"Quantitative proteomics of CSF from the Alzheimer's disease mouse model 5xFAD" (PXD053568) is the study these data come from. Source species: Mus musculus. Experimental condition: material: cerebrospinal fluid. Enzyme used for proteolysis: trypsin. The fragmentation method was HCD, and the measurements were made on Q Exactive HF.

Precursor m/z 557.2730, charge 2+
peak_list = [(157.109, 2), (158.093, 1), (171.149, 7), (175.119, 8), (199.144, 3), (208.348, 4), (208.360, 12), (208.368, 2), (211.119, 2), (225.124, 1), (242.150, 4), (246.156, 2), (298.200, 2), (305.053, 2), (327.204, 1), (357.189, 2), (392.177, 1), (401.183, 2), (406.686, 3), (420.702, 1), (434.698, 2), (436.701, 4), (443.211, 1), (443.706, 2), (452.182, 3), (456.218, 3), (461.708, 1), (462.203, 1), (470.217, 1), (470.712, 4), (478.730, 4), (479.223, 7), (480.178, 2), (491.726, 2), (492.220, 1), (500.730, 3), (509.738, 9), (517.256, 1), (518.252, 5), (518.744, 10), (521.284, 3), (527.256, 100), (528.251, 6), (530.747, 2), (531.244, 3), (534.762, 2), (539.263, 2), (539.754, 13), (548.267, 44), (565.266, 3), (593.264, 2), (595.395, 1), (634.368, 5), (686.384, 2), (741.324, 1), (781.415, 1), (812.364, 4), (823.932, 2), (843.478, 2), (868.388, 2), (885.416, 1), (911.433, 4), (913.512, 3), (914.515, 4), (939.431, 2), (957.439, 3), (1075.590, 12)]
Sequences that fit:
1) LQAEIFQAR and a calcium ion in place of two protons (+37.947 Da), position not fixed by the fragments, fairly confident
Protein match: Apolipoprotein E (Apoe, P08226)
Species: Mus musculus
Precursor neutral mass: 1112.531 Da
Fragment assignments:
* 175.12 = y1+
* 246.16 = y2+
* 521.28 = y4+
* 634.37 = y5+
* 401.18 = y6++
* 436.70 = y7++
* 500.73 = y8++
* 242.15 = b2+
* 480.18 = b4+
* 593.26 = b5+
* 868.39 = b7+
* 939.43 = b8+
* 157.11 = y1-H2O+
* 158.09 = y1-NH3+
* 357.19 = y3-NH3+
* 392.18 = y6-H2O++
* 491.73 = y8-H2O++
* 492.22 = y8-NH3++
* 225.12 = b2-NH3+
* 452.18 = a4+
* 565.27 = a5+
* 911.43 = a8+
* 548.27 = parent-H2O++